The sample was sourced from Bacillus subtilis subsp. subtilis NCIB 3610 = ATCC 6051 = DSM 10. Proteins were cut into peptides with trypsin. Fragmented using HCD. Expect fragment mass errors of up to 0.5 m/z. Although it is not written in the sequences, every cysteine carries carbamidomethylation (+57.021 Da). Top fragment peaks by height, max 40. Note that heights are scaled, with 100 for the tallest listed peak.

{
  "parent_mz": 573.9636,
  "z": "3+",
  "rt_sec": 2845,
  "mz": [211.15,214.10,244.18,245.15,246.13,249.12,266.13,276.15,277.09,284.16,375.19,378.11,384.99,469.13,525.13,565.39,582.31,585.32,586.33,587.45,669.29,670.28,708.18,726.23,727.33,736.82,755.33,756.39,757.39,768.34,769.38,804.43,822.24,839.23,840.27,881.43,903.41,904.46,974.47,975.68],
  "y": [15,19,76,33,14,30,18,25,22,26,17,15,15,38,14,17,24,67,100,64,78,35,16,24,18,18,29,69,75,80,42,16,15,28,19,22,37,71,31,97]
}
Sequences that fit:
* TM(ox)EFSNLLVSLGQHK	99%
PTMs: oxidation on M2 | Formula: C75H122N20O24S | Theoretical neutral mass: 1718.8662 Da | Error: +1.6 ppm | Share of listed intensity explained: 38% | Backbone bonds with an ion: 10 of 14 | Source protein: L-cystine-binding protein TcyK (tcyK, O34852) | Residues: 82-96 | Species: Bacillus subtilis | Measured neutral mass: 1718.869 Da
Annotation: 249.12 = b2; 266.13 = y2-H2O; 284.16 = y2; 378.11 = b3; 384.99 = y7++; 469.13 = y4; 525.13 = b4; 582.31 = y5; 669.29 = y6; 670.28 = y6 iso1; 708.18 = b6-H2O; 726.23 = b6; 736.82 = y13++; 768.34 = y7; 769.38 = y7 iso1; 822.24 = b7-NH3; 839.23 = b7; 840.27 = b7 iso1; 881.43 = y8